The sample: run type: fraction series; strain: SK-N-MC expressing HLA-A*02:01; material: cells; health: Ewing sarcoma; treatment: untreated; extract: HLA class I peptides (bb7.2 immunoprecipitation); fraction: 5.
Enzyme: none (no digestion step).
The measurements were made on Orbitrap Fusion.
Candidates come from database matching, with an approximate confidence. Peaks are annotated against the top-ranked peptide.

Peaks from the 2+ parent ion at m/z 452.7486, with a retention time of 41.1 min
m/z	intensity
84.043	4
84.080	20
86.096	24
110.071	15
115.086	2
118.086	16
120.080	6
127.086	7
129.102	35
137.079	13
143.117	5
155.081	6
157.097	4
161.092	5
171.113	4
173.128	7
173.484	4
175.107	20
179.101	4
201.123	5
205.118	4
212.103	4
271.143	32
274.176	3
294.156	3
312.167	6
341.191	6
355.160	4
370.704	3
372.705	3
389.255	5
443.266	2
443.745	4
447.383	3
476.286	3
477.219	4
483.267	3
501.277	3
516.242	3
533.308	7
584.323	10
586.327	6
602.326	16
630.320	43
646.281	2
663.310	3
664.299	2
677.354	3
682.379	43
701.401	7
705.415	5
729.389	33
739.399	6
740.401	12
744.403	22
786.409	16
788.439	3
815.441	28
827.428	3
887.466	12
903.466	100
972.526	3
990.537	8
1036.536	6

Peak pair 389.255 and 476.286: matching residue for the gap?
Delta = 87.031; match: serine (S) (residue mass 87.032).

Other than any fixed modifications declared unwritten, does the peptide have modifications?
Modifications to report: none.

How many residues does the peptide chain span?
9 amino acid residues.

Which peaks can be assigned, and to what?
161.09 y2; 516.24 y6; 663.31 y7; 389.26 b3; 476.29 b4; 533.31 b5; 744.40 b7; 372.71 b7^2; 815.44 b8; 355.16 y4-17; 646.28 y7-17; 443.75 parent-18^2; 84.08 K-17 immonium; 86.10 L/I immonium; 120.08 F immonium

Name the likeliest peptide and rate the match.
KLFSGPNAA
ID confidence: confident
Close rivals: -

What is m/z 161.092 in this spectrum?
The ion at m/z 161.092 is y2, corresponding to the last 2 residues (AA), charge 1+.